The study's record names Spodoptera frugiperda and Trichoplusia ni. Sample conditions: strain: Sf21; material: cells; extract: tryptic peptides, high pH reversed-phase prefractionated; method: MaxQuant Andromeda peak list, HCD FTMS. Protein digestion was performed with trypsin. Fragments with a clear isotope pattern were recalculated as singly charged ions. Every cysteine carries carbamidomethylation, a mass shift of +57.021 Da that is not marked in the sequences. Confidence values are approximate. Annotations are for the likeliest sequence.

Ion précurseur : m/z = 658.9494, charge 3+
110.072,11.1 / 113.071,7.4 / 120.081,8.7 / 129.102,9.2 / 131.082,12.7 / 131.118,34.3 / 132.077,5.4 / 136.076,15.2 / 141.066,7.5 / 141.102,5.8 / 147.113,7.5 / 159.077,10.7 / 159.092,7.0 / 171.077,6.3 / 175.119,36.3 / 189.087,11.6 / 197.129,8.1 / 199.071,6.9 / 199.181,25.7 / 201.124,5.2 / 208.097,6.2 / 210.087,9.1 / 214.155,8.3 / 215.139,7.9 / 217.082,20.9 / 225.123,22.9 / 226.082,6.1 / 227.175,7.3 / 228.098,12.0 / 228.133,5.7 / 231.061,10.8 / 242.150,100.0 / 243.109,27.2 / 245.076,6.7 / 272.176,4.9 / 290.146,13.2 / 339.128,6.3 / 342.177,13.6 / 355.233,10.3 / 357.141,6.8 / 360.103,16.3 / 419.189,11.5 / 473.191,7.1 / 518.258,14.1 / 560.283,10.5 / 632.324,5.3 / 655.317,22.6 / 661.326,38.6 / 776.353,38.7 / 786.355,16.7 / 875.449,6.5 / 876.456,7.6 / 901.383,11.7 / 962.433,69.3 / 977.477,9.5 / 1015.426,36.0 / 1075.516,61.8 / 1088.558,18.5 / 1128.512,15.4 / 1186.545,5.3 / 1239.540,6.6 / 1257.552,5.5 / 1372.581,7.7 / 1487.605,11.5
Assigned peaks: imm H (110.07), a2+ (131.08), b2-H2O+ (141.07), b2+ (159.08), y1+ (175.12), b3-H2O+ (228.10), y2+ (290.15), b4-H2O+ (357.14), internal DDE (360.10), y3+ (419.19), internal EIDD (473.19), y4+ (518.26), y5+ (655.32), y6+ (786.36), y7+ (901.38), y8+ (1015.43), y9+ (1128.51), y10-H2O+ (1239.54), y10+ (1257.55), y11+ (1372.58), y12+ (1487.61)
Suggested sequence: GTSEIDDEINDMHVEDR
Assignment confidence: firm
Formula: C78H123N23O35S; Explained intensity: 29%; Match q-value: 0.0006; Precursor neutral mass: 1973.826 Da; Residues the ladder does not order: G1-T2, S3-I5